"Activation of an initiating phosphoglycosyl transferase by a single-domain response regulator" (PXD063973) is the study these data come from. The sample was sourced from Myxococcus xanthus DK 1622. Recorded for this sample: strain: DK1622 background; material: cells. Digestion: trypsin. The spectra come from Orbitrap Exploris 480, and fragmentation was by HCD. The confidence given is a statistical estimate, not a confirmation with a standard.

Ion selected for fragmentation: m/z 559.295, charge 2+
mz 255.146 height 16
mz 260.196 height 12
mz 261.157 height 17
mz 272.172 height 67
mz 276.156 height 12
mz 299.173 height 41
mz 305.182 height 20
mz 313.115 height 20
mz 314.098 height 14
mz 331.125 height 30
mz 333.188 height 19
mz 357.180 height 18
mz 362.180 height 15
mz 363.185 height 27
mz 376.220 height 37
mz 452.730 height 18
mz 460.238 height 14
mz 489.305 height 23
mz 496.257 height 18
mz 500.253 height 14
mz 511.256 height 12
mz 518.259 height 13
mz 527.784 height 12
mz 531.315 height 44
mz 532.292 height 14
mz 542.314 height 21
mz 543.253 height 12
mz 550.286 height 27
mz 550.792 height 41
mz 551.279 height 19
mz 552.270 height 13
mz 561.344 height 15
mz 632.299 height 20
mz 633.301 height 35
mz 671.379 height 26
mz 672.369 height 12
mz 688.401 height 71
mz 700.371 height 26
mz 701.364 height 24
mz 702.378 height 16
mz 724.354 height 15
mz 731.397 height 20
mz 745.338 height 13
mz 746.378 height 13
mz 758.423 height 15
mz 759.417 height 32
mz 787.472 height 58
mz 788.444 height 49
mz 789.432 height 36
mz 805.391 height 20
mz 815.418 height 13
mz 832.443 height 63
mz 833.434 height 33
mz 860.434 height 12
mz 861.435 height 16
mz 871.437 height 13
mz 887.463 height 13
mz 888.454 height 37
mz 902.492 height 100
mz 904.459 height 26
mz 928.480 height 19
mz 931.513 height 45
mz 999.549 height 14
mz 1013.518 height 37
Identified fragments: 305.182 = y3, 376.220 = y4, 489.305 = y5, 688.401 = y7, 787.472 = y8, 902.492 = y9, 331.125 = b3, 671.379 = y7-NH3, 313.115 = b3-H2O, 314.098 = b3-NH3, 724.354 = b7-H2O, 550.286 = prec-H2O++, 550.792 = prec-NH3++, 299.173 = int VQA
Assignment: NTDVQALAASK
Confidence in the match: almost certain
Runners-up: none close
Formula: C46H80N14O18; Calculated mass: 1116.5775 Da; Share of listed intensity explained: 32%; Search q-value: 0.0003; Protein's organism: Myxococcus xanthus; Measured neutral mass: 1116.575 Da